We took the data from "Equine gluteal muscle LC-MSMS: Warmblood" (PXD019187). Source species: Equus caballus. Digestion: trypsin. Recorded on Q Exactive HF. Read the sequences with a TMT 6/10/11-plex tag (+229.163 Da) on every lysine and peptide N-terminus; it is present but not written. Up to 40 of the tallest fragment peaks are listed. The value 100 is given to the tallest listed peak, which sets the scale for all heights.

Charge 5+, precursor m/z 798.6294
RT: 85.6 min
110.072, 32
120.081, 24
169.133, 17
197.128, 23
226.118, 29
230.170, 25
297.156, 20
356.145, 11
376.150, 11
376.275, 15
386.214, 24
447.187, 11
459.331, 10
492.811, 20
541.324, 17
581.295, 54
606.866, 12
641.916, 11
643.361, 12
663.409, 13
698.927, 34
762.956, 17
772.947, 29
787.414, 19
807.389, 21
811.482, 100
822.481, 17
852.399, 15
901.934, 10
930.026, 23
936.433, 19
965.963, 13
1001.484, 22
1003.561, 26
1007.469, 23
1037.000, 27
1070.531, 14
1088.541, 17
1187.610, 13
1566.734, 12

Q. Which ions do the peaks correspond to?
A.
* 386.214 = y4
* 492.811 = y7++ +QLK
* 606.866 = y9++ +LD
* 663.409 = y10++ +L
* 698.927 = y11++ +A
* 762.956 = y12++ +Q
* 811.482 = y13++ +P
* 541.324 = y13+++
* 581.295 = b3 +MGY
* 807.389 = b5 +PE
* 936.433 = b6 +E
* 1007.469 = b7 +A
* 1566.734 = b12
* 852.399 = b13++ +H
* 901.934 = b14++ +V
* 965.963 = b16++ +GA
* 1001.484 = b17++ +A
* 1037.000 = b18++ +A
* 169.133 = internal PV-CO
* 197.128 = internal PV
* 226.118 = internal PQ
* 297.156 = internal PQA
* 356.145 = internal PEE
* 376.150 = internal PYD
* 447.187 = internal GYPE
* 110.072 = imm H
* 230.170 = cleaved tag

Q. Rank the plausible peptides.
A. MGYPEEAPYDAIHVGAAAPVVPQALLDQLKPGGR
Certainty: 99%
Other possibilities: none found

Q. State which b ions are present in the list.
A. b3, b5, b6, b7, b12, b13, b14, b16, b17 and b18.

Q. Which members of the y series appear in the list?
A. y4, y7, y9, y10, y11, y12 and y13.

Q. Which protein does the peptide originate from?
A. Protein-L-isoaspartate(D-aspartate) O-methyltransferase (PCMT1, A0A3Q2I233), residues 205 to 238 (other genes whose proteins hold it: 1).